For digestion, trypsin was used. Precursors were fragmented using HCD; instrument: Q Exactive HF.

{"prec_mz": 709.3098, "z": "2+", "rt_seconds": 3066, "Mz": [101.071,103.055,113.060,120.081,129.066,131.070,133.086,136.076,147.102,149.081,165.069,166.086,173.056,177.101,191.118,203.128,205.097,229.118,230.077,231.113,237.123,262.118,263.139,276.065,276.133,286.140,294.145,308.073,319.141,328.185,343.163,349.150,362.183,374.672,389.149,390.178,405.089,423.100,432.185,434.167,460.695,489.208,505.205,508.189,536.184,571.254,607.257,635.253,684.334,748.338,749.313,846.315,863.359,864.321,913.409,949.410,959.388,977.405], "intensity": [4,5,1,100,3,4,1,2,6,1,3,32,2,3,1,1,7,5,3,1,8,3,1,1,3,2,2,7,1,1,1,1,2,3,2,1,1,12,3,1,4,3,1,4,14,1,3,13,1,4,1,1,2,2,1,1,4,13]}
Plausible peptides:
  M[Oxidation]C[Carbamidomethyl]DLVLDGGFGAF, very strong, 99%
Mods: oxidation on M1 and carbamidomethylation on C2
Molecular formula: C62H92N14O20S2
Share of listed intensity explained: 84%
Backbone bonds with an ion: 10 of 12
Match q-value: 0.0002
Measured neutral mass: 1416.605 Da
Peak identities: 166.086 (y1), 237.123 (y2), 294.145 (y3), 308.073 (b2), 423.100 (b3), 536.184 (b4), 635.253 (b5), 748.338 (b6), 863.359 (b7), 977.405 (b9), 276.133 (y3-H2O), 405.089 (b3-H2O), 571.254 (b5-CH4SO), 684.334 (b6-CH4SO), 913.409 (b9-CH4SO), 959.388 (b9-H2O), 508.189 (a4), 607.257 (a5), 949.410 (a9), 101.071 (internal-GA-CO), 129.066 (internal-GA), 173.056 (internal-DG), 177.101 (internal-GF-CO), 205.097 (internal-GF), 229.118 (internal-DL), 230.077 (internal-DGG), 262.118 (internal-GGF), 276.065 (internal-C[Carbamidomethyl]D), 286.140 (internal-LDG), 319.141 (internal-GGFG), 328.185 (internal-DLV), 343.163 (internal-LDGG), 389.149 (internal-C[Carbamidomethyl]DL), 120.081 (immonium F)